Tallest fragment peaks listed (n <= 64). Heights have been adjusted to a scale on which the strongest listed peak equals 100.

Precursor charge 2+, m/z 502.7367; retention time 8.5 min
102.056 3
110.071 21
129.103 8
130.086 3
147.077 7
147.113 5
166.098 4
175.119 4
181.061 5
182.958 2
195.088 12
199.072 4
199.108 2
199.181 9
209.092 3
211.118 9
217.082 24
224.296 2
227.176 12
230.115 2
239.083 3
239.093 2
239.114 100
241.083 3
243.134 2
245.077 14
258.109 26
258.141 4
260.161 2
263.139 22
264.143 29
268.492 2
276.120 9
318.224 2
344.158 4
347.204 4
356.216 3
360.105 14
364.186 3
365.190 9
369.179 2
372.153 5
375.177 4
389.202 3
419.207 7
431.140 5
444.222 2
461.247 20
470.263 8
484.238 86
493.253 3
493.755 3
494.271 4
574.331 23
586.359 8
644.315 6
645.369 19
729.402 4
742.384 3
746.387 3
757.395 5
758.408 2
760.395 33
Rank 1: DEDALNTAR 99%
Mods: none
Calculated monoisotopic mass: 1003.4571 Da
Precursor mass error: +1.8 ppm
Intensity explained: 26%
Source protein: Cysteine synthase (SAMN02745219_02664, A0A1M6JN86)
Residues: 245-253
Order not shown by the fragments: D1-E2, T7-A8
Ion assignments:
y1 175.119
y3 347.204
y4 461.247
y5 574.331
y6 645.369
y7 760.395
b2 245.077
b3 360.105
b4 431.140
y4-NH3 444.222
y7-H2O 742.384
a2 217.082
imm. E 102.056

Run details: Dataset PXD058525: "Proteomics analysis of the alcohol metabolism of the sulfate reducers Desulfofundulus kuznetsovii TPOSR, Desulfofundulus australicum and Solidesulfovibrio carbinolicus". Recorded for this sample: organism: Desulfofundulus kuznetsovii; strain: TPOSR; material: cells; genotype: wild type; treatment: electron donor: lactate (control); dose: 20 mM; time: mid-exponential phase; setting: 55 °C. The digest was prepared with trypsin. The mass spectrometer used was Orbitrap Exploris 480, with HCD as the fragmentation method.